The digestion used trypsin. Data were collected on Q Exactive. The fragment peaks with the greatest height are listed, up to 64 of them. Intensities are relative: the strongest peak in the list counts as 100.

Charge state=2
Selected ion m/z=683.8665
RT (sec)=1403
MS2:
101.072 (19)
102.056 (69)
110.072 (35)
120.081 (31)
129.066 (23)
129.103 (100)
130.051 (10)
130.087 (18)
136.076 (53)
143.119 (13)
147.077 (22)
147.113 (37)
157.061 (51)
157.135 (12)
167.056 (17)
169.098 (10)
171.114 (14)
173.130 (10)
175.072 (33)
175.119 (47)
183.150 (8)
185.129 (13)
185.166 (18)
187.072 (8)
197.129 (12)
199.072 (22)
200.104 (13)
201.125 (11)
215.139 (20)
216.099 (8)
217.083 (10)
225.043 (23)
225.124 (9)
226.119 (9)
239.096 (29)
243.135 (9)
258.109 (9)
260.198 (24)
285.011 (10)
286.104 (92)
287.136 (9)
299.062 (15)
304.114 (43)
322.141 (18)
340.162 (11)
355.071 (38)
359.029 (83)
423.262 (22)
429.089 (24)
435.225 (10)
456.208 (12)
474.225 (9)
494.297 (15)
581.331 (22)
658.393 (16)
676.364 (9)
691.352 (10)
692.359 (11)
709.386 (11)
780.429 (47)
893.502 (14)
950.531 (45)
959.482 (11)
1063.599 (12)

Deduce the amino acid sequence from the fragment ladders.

The precursor's neutral mass is 1365.718 Da, given m/z 683.8665 and charge 2+.

With water plus a proton (19.018) as the starting point, the y ladder from the C-terminus reads:
y1 147.113: +128.095 = K
y2 260.198: +113.085 = L/I
y3 423.262: +163.064 = Y
y4 494.297: +71.035 = A
y5 581.331: +87.034 = S
y6 709.386: +128.055 = Q
y7 780.429: +71.043 = A
y8 893.502: +113.073 = L/I
y9 950.531: +57.029 = G
y10 1063.599: +113.068 = L/I
Interval from the last y ion to the full peptide (MH+): 303.13 = a gap (could be M(+15.99) + R, in either order)

b-ion series, N-terminus onward, starting at 1.007 (a proton):
b2 175.072: +174.065 = a gap (could be A + C, or S + S, in either order)
b3 304.114: +129.042 = E
b5 474.225: +170.111 = a gap (could be A + V, or G + L/I, in either order)

Putting the steps together: [174.065]ELGLAQSAYLK. This is not a full sequence. L is written for L/I.

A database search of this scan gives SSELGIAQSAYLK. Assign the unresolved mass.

174.065 = SS (calculated 174.064)
Its calculated mass is 1365.714 Da, and the precursor gives 1365.718.

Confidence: 99%
What each peak is:
101.07  imm. Q
102.06  imm. E
129.10  y1-H2O
130.09  y1-NH3
136.08  imm. Y
147.08  a2
147.11  y1
157.06  b2-H2O
175.07  b2
260.20  y2
286.10  b3-H2O
287.14  internal-AQS
304.11  b3
322.14  internal-SAY
423.26  y3
435.23  internal-SAYL
456.21  b5-H2O
474.23  b5
494.30  y4
581.33  y5
692.36  y6-NH3
709.39  y6
780.43  y7
893.50  y8
950.53  y9
1063.60  y10